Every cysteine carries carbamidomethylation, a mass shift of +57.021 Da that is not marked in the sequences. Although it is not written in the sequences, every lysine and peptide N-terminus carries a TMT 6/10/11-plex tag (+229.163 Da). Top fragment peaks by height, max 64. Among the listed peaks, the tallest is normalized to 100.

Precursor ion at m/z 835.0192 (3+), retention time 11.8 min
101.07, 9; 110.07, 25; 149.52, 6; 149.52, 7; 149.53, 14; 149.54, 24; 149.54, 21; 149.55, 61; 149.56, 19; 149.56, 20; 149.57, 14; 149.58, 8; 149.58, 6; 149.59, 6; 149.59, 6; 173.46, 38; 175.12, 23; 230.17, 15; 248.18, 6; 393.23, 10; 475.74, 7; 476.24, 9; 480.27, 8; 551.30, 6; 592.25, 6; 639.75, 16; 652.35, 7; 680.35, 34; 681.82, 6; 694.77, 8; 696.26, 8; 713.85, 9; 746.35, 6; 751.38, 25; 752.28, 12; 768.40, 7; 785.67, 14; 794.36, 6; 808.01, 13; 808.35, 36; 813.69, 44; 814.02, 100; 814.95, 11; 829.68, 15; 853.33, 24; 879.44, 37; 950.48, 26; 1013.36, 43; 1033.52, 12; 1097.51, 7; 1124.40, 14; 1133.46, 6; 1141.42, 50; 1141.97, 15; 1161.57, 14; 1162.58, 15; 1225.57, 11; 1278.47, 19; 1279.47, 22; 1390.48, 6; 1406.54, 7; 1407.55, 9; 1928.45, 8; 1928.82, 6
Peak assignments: y1 = 175.12, y4 = 592.25, y5 = 752.28, y6 = 853.33, y7 = 1013.36, y8 = 1141.42, y9 = 1278.47, y9^2+ = 639.75, y10 = 1406.54, b1 = 393.23, b2 = 480.27, b3 = 551.30, b4 = 680.35, b5 = 751.38, b6 = 879.44, b7 = 950.48, b8 = 1097.51, b9 = 1225.57, b10^2+ = 681.82, y8-NH3 = 1124.40, y10-H2O^2+ = 694.77, b8-CH4SO = 1033.52, b9-CH4SO = 1161.57, a4 = 652.35, prec-CH4SO^3+ = 813.69, immonium Q = 101.07, immonium H = 110.07, whole tag = 230.17, prec-CH4SO^3+ isotope = 814.02, b9-CH4SO isotope = 1162.58, y9 isotope = 1279.47, y10 isotope = 1407.55
First choice: YSAEAQAM(ox)QHQCTCCQER [99%]
Modifications: oxidation on M8; Chemical formula: C95[13C]4H156N31[15N]O36S4; Theoretical neutral mass: 2502.0347 Da; Precursor error: +0.4 ppm; Explained intensity: 60%; Backbone bonds with an ion: 15 of 17; Protein match: Mucin-5B (MUC5B, Q9HC84); Residues: 5691-5708; Organism: Homo sapiens; Order taken from the database: C15-E17

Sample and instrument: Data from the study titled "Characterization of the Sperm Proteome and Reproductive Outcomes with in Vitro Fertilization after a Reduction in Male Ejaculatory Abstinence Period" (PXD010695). Organism(s): Homo sapiens. Experimental condition: material: sperm from semen; clinical group: normal. Digestion protease: trypsin. Fragmentation: HCD; instrument: Orbitrap Fusion.